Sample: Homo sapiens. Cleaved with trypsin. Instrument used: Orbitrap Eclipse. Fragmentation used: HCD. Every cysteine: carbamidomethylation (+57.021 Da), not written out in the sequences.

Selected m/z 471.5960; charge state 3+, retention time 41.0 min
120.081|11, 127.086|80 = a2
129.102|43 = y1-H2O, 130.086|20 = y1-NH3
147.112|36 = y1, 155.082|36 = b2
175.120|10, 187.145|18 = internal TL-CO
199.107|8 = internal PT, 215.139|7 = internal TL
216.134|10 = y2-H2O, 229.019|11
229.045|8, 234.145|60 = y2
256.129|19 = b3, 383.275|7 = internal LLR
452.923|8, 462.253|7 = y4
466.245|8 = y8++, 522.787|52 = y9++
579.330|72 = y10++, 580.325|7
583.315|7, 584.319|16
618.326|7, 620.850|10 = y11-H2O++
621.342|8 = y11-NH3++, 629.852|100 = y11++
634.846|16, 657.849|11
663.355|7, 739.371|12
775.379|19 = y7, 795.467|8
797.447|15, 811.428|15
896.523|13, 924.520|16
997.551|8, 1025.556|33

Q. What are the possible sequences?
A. GPTLLRPSEVESK
Est. probability: 0.99
Next best: -

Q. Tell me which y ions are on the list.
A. y1, y2, y4, y7, y8, y9, y10 and y11.